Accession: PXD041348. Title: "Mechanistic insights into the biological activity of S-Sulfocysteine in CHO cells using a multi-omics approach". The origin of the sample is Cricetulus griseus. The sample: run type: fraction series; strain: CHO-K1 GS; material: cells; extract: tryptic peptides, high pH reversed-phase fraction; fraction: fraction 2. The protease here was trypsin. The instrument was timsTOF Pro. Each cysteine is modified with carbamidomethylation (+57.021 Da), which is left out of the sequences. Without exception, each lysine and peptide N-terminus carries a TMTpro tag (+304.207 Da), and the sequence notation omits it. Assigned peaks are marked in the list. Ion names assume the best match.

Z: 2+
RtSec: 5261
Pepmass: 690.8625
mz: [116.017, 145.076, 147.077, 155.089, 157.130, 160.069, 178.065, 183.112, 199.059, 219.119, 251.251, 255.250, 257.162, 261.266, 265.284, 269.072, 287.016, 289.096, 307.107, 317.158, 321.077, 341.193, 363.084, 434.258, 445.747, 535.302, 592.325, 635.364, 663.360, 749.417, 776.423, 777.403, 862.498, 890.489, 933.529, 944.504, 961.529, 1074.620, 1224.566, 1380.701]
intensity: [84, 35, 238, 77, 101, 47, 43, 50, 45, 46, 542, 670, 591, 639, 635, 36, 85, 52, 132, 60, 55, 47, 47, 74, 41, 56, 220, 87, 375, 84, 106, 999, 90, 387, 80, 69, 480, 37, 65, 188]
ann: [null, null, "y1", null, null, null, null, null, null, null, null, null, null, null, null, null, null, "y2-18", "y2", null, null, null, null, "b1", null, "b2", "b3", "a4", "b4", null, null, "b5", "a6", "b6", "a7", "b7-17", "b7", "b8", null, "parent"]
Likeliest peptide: ETGANLAICQ - near certain
Mods: only the fixed ones
Elemental formula: C51[13C]7H98N14[15N]2O20S
Theoretical neutral mass: 1379.7040 Da
Mass error: +4.7 ppm
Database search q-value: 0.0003
Protein's organism: Cricetulus griseus
Specificity: one end was not made by the enzyme